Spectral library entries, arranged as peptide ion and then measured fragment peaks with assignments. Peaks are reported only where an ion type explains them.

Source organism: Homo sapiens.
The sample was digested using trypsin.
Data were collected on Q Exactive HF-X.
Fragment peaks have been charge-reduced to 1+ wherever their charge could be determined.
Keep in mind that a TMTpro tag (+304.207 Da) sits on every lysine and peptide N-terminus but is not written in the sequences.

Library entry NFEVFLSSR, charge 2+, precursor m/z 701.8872
mz=112.087 int=110 = immonium R-NH3
mz=120.081 int=588 = immonium F
mz=157.109 int=36 = y1-H2O
mz=158.093 int=207 = y1-NH3
mz=175.119 int=582 = y1
mz=245.125 int=114 = y2-NH3
mz=262.151 int=97 = y2
mz=305.215 int=227 = intact tag
mz=330.182 int=36 = internal FLS-H2O
mz=332.157 int=88 = y3-NH3
mz=348.190 int=45 = internal FLS
mz=349.184 int=92 = y3
mz=376.187 int=92 = internal FEV
mz=419.258 int=157 = b1
mz=445.241 int=42 = y4-NH3
mz=462.268 int=91 = y4
mz=523.256 int=28 = internal FEVF
mz=538.332 int=52 = a2
mz=566.327 int=107 = b2
mz=592.310 int=31 = y5-NH3
mz=609.338 int=108 = y5
mz=667.375 int=50 = a3
mz=695.370 int=489 = b3
mz=708.405 int=417 = y6
mz=766.444 int=95 = a4
mz=794.438 int=524 = b4
mz=837.449 int=80 = y7
mz=913.514 int=48 = a5
mz=941.508 int=191 = b5
mz=984.517 int=141 = y8
mz=1054.591 int=53 = b6
mz=1402.768 int=999 = parent
Estimated confidence: very strong, 99%

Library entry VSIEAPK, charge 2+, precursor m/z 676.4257
mz=169.097 int=14 = internal AP
mz=173.128 int=31 = internal SI-CO
mz=201.123 int=28 = internal SI
mz=305.214 int=217 = intact tag
mz=330.166 int=26 = internal SIE
mz=376.288 int=244 = a1
mz=404.283 int=428 = b1
mz=451.320 int=183 = y1
mz=463.321 int=22 = a2
mz=473.305 int=64 = b2-H2O
mz=491.316 int=307 = b2
mz=548.374 int=999 = y2
mz=576.405 int=92 = a3
mz=586.390 int=63 = b3-H2O
mz=601.401 int=11 = y3-H2O
mz=604.400 int=163 = b3
mz=619.411 int=255 = y3
mz=705.449 int=84 = a4
mz=715.431 int=10 = b4-H2O
mz=730.441 int=56 = y4-H2O
mz=733.443 int=562 = b4
mz=748.454 int=116 = y4
mz=776.485 int=52 = a5
mz=804.480 int=400 = b5
mz=861.538 int=51 = y5
mz=948.571 int=158 = y6
mz=1351.846 int=333 = parent
Estimated confidence: very strong, 99%

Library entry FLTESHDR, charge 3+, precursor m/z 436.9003
mz=110.072 int=510 = immonium H
mz=112.087 int=29 = immonium R-NH3
mz=120.081 int=171 = immonium F
mz=157.109 int=15 = y1-H2O
mz=158.093 int=53 = y1-NH3
mz=175.119 int=516 = y1
mz=197.104 int=33 = internal SH-CO
mz=203.103 int=51 = internal TE-CO
mz=207.088 int=17 = internal SH-H2O
mz=213.087 int=16 = internal TE-H2O
mz=214.106 int=151 = y3^2
mz=225.098 int=150 = internal SH
mz=231.098 int=33 = internal TE
mz=248.617 int=13 = y4-H2O^2
mz=253.093 int=58 = internal HD
mz=273.119 int=31 = y2-NH3
mz=290.146 int=160 = y2
mz=305.214 int=228 = intact tag
mz=322.115 int=16 = internal SHD-H2O
mz=340.125 int=34 = internal SHD
mz=410.178 int=40 = y3-NH3
mz=424.288 int=316 = a1
mz=427.205 int=130 = y3
mz=452.284 int=999 = b1
mz=469.169 int=13 = internal ESHD
mz=496.227 int=24 = y4-H2O
mz=497.209 int=38 = y4-NH3
mz=514.237 int=491 = y4
mz=537.373 int=78 = a2
mz=565.368 int=272 = b2
mz=625.269 int=142 = y5-H2O
mz=638.421 int=14 = a3
mz=643.280 int=207 = y5
mz=648.405 int=103 = b3-H2O
mz=666.415 int=68 = b3
mz=726.317 int=27 = y6-H2O
mz=727.301 int=12 = y6-NH3
mz=744.327 int=195 = y6
mz=795.458 int=17 = b4
mz=839.401 int=17 = y7-H2O
mz=857.411 int=60 = y7
Estimated confidence: very strong, 99%